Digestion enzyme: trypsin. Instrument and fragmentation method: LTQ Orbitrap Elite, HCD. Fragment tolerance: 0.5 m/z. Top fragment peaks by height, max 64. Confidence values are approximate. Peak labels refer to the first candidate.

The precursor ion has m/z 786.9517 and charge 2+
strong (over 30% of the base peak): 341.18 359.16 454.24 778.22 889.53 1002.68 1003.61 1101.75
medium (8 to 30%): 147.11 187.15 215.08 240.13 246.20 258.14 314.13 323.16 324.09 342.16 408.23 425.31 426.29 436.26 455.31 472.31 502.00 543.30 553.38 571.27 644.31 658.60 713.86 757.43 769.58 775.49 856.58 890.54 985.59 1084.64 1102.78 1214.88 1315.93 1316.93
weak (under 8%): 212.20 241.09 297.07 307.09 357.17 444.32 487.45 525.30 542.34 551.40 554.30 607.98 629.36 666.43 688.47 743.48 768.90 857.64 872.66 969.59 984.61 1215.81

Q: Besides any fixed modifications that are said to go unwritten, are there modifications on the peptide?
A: None to report.

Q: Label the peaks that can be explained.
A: 147.11 = y1; 246.20 = y2; 487.45 = y4; 688.47 = y6; 775.49 = y7; 889.53 = y8; 1002.68 = y9; 502.00 = y9++; 1101.75 = y10; 551.40 = y10++; 1214.88 = y11; 1315.93 = y12; 658.60 = y12++; 258.14 = b2; 359.16 = b3; 472.31 = b4; 571.27 = b5; 757.43 = y7-H2O; 436.26 = y8-H2O++; 984.61 = y9-H2O; 985.59 = y9-NH3; 1084.64 = y10-NH3; 542.34 = y10-H2O++; 240.13 = b2-H2O; 341.18 = b3-H2O; 454.24 = b4-H2O; 553.38 = b5-H2O; 666.43 = b6-H2O; 444.32 = a4; 543.30 = a5; 778.22 = precursor-H2O++; 890.54 = y8 isotope; 1003.61 = y9 isotope; 1102.78 = y10 isotope; 1215.81 = y11 isotope; 1316.93 = y12 isotope

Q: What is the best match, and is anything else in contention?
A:
#1 EQTLVLNSSNKLVK: 0.99

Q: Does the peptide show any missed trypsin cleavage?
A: Yes: after K11 (1 in all).

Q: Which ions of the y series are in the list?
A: y1, y2, y4, y6, y7, y8, y9, y10, y11 and y12.